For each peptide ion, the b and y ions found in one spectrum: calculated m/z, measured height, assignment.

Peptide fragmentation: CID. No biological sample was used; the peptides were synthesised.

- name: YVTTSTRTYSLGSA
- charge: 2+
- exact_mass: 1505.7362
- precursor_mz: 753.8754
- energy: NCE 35
m/z,Relative,Annotation
234.108,4,y3
263.139,5,b2
347.193,9,y4
364.187,10,b3
427.722,2,y8^2+
434.225,23,y5
455.735,1,b8^2+
465.234,5,b4
521.762,5,y10^2+
537.267,6,b9^2+
552.266,5,b5
572.286,9,y11^2+
580.783,6,b10^2+
597.288,19,y6
622.810,23,y12^2+
637.325,20,b11^2+
653.314,6,b6
665.836,34,b12^2+
672.344,15,y13^2+
698.336,22,y7
709.352,100,b13^2+
809.415,17,b7
854.437,8,y8
910.463,22,b8
955.484,12,y9
1042.516,12,y10
1073.526,53,b9
1143.564,13,y11
1160.558,39,b10
1244.612,26,y12
1273.642,74,b11
1330.664,6,b12
1343.680,7,y13

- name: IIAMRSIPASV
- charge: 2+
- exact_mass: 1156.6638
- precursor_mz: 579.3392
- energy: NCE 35
m/z,Relative,Annotation
205.118,6,y2
227.175,17,b2
276.155,1,y3
298.213,12,b3
373.208,67,y4
393.239,1,b7^2+
429.253,3,b4
430.737,2,y8^2+
441.765,3,b8^2+
466.255,28,y9^2+
477.284,5,b9^2+
486.292,3,y5
520.800,60,b10^2+
522.797,8,y10^2+
573.324,2,y6
585.354,1,b5
672.386,2,b6
729.425,2,y7
785.470,100,b7
860.466,1,y8
931.503,56,y9
953.560,22,b9
1040.592,3,b10
1044.587,1,y10

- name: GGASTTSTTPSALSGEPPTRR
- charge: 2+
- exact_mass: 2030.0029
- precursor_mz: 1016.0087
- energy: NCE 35
m/z,Relative,Annotation
475.215,1,b6
585.815,3,y11^2+
626.373,100,y5
634.341,9,y12^2+
663.294,3,b8
684.865,4,y13^2+
735.389,6,y14^2+
764.342,3,b9
778.905,9,y15^2+
812.437,6,y7
829.429,10,y16^2+
861.395,3,b10
879.953,4,y17^2+
899.469,6,y8
923.469,6,y18^2+
948.427,1,b11
958.987,9,y19^2+
987.498,3,y20^2+
1083.591,3,y10
1132.548,1,b13
1267.675,10,y12
1405.644,24,b16
1856.898,18,b20

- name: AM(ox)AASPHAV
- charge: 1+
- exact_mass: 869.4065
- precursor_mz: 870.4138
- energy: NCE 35
m/z,Relative,Annotation
326.182,22,y3
423.235,95,y4
448.186,3,b5
510.267,23,y5
545.239,3,b6
581.304,9,y6
652.341,18,y7
682.298,42,b7
753.335,100,b8
799.377,4,y8

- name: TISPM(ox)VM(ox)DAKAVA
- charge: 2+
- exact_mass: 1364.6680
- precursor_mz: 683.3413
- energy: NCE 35
m/z,Relative,Annotation
215.139,5,b2
260.160,1,y3
302.171,8,b3
388.255,5,y4
399.224,3,b4
410.715,2,y8^2+
459.293,6,y5
484.233,3,y9^2+
532.759,100,y10^2+
546.259,4,b5
553.765,5,b10^2+
574.320,10,y6
576.275,78,y11^2+
589.283,46,b11^2+
632.817,13,y12^2+
638.817,96,b12^2+
645.328,8,b6
721.355,6,y7
792.363,7,b7
820.423,5,y8
907.390,5,b8
978.427,8,b9
1064.511,27,y10
1106.522,8,b10
1151.543,35,y11
1177.559,11,b11

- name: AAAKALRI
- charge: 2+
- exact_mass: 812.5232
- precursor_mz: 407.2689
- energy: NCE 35
m/z,Relative,Annotation
143.081,9,b2
214.119,5,b3
288.203,6,y2
300.713,22,y5^2+
336.232,80,y6^2+
342.214,39,b4
371.750,34,y7^2+
401.287,27,y3
413.251,3,b5
472.324,100,y4
526.335,3,b6
600.419,22,y5
671.456,19,y6

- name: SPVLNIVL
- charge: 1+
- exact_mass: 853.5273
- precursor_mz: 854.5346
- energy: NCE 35
m/z,Relative,Annotation
284.160,2,b3
397.245,6,b4
458.297,2,y4
511.287,17,b5
571.381,3,y5
624.372,100,b6
723.440,79,b7

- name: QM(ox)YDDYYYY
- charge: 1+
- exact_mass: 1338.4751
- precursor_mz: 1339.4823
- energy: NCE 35
m/z,Relative,Annotation
439.165,4,b3
554.192,12,b4
669.218,12,b5
671.271,3,y4
786.298,4,y5
832.282,34,b6
995.345,66,b7
1064.388,7,y7
1158.408,100,b8

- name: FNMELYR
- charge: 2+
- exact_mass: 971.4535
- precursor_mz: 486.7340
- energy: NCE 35
m/z,Relative,Annotation
175.119,6,y1
262.119,52,b2
338.182,19,y2
356.178,5,y5^2+
393.159,11,b3
413.200,3,y6^2+
451.266,46,y3
522.202,8,b4
580.309,40,y4
635.286,4,b5
711.349,100,y5
798.349,3,b6
825.392,10,y6

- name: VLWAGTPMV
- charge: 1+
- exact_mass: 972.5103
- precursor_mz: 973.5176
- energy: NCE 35
m/z,Relative,Annotation
346.180,10,y3
399.239,4,b3
447.227,6,y4
470.276,12,b4
504.249,4,y5
527.298,2,b5
575.286,10,y6
628.345,100,b6
725.398,2,b7
761.365,30,y7
856.439,26,b8
874.449,2,y8